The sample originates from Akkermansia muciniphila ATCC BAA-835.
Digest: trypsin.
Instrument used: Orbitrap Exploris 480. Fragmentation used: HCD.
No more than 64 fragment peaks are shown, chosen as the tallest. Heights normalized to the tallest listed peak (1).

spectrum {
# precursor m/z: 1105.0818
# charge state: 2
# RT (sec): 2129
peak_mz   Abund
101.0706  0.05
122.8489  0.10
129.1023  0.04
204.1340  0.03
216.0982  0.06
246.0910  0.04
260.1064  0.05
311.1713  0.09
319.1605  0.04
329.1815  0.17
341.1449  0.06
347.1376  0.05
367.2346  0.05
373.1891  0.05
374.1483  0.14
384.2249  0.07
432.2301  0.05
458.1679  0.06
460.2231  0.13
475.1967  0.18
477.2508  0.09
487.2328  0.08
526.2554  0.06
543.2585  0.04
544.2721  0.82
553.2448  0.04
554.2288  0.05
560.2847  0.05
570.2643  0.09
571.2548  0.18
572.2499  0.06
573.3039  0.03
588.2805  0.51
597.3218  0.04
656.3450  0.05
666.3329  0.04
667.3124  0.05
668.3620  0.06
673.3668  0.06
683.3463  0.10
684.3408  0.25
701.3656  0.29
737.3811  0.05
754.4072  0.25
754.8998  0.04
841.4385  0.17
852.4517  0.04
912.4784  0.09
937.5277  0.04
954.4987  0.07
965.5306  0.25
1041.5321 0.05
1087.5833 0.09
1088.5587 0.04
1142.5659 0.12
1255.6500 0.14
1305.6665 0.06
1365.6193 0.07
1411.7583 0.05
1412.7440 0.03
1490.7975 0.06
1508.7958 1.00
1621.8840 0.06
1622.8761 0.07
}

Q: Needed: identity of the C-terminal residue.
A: K, that is, lysine.

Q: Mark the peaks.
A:
y2 +GK	204.1340
y3 +D	319.1605
y6 +PGA	544.2721
y8 +PI	754.4072
y9 +S	841.4385
y10 +A	912.4784
y12 +TE	1142.5659
y13 +I	1255.6500
y16 +PGV	1508.7958
y16^2	754.8998
y17 +I	1621.8840
b3 +ITN	329.1815
b4 +M	460.2231
b5 +Q	588.2805
b6 +I	701.3656
b9 +PGV	954.4987
y1-18	129.1023
y8-17	737.3811
b3-18	311.1713
b5-18	570.2643
b5-17	571.2548
b6-17	684.3408
a4	432.2301
a5	560.2847
a6	673.3668
int(TN)	216.0982
int(NM)	246.0910
int(MQ)	260.1064
int(PGAD)	341.1449
int(TNM)	347.1376
int(IPGV)	367.2346
int(MQI)	373.1891
int(NMQ)	374.1483
int(TNMQ)	475.1967
int(NMQI)	487.2328
int(PGVITE)	597.3218
Q immonium	101.0706
y17 M+1	1622.8761

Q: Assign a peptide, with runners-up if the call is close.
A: ITNMQIPGVITEASPIPGADGK (99%)

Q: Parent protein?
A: HlyD family efflux transporter periplasmic adaptor subunit (Amuc_0694, B2UPZ6), residues 343 to 364.